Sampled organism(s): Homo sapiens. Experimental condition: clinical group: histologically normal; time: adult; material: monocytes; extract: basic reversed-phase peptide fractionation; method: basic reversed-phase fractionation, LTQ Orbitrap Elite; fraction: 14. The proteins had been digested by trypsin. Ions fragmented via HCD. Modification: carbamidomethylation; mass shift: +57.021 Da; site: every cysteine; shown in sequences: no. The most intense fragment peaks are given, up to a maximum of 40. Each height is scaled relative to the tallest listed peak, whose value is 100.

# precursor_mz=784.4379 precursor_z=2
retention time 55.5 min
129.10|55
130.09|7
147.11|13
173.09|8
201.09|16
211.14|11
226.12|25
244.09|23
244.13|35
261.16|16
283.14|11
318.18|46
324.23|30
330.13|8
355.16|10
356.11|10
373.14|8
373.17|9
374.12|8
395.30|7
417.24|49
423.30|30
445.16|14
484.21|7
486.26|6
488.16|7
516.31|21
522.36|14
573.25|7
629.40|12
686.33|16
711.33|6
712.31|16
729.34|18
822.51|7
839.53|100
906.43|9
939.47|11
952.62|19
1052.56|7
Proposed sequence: (carb)-AEEDKIPLLVVGNK, confident
Modified residues: carbamylation on the N-terminus; Formula: C69H118N18O23; Calculated monoisotopic mass: 1566.8617 Da; Precursor error: -0.3 ppm; Intensity explained: 83%; Cleavages seen: 11 of 13; Protein: Ras-related protein Ral-B (RALB, P11234); Protein positions: 116-129; Taxon: Homo sapiens
Ions assigned:
129.10|55 "y1-18"
130.09|7 "y1-17"
147.11|13 "y1"
173.09|8 "none"
201.09|16 "none"
211.14|11 "internal-IP"
226.12|25 "none"
244.09|23 "b2"
244.13|35 "y2-17"
261.16|16 "y2"
283.14|11 "none"
318.18|46 "y3"
324.23|30 "internal-IPL"
330.13|8 "none"
355.16|10 "internal-EDK-18"
356.11|10 "internal-EED-18"
373.14|8 "b3"
373.17|9 "internal-EDK"
374.12|8 "internal-EED"
395.30|7 "none"
417.24|49 "y4"
423.30|30 "internal-PLLV"
445.16|14 "none"
484.21|7 "none"
486.26|6 "internal-EDKI"
488.16|7 "b4"
516.31|21 "y5"
522.36|14 "internal-PLLVV"
573.25|7 "none"
629.40|12 "y6"
686.33|16 "none"
711.33|6 "b6-18"
712.31|16 "b6-17"
729.34|18 "b6"
822.51|7 "y8-17"
839.53|100 "y8"
906.43|9 "none"
939.47|11 "b8"
952.62|19 "y9"
1052.56|7 "b9"